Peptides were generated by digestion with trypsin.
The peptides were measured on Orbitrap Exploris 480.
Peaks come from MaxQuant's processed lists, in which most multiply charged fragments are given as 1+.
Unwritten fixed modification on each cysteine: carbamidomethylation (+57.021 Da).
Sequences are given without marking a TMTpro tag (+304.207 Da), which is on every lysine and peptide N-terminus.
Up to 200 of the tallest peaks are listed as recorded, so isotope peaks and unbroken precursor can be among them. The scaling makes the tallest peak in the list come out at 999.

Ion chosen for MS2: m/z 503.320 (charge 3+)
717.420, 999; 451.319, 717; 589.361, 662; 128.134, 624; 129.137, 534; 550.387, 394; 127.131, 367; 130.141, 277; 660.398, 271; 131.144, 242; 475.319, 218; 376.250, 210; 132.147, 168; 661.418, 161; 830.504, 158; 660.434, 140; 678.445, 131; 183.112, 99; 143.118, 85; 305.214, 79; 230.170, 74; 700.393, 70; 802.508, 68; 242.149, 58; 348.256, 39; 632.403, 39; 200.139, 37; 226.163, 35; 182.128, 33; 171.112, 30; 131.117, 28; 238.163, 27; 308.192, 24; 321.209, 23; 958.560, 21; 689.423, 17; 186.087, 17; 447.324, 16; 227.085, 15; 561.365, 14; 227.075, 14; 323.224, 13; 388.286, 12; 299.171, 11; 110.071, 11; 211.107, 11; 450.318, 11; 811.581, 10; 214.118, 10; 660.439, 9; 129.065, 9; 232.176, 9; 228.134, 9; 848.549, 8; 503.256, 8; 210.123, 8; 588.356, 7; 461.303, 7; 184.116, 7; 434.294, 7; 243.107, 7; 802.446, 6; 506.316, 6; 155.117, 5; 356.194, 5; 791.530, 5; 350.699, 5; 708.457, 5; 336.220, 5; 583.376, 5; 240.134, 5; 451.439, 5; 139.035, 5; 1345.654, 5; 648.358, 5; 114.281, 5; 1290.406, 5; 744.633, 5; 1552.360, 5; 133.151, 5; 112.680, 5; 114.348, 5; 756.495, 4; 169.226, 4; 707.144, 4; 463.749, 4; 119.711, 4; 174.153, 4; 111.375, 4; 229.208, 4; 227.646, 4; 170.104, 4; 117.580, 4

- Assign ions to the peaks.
  y1 +K at 451.319 | y1²⁺ at 226.163 | y2 +V at 550.387 | y3 +Q at 678.445 | y4 +L at 791.530 | y5 +G at 848.549 | b1 +A at 376.250 | b2 +V at 475.319 | b3 +N at 589.361 | b4 +A at 660.398 | b5 +G at 717.420 | b6 +L at 830.504 | b7 +Q at 958.560 | y1-NH3 at 434.294 | y3-H2O at 660.434 | y3-NH3 at 661.418 | b5-NH3 at 700.393 | a1 at 348.256 | a2 at 447.324 | a3 at 561.365 | a4 at 632.403 | a5 at 689.423 | a6 at 802.508 | int(AG) at 129.065 | int(GL-CO) at 143.118 | int(GL) at 171.112 | int(NA) at 186.087 | int(QV-CO) at 200.139 | int(VN) at 214.118 | int(QV) at 228.134 | int(LQ) at 242.149 | int(NAG) at 243.107 | int(GLQ) at 299.171 | int(NAGL) at 356.194 | cleaved tag at 305.214 | reporter at 127.131 | reporter at 128.134 | reporter at 129.137 | reporter at 130.141 | reporter at 131.144 | reporter at 132.147 | reporter at 133.151

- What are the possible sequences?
  AVNAGLQVK
Match confidence: 99%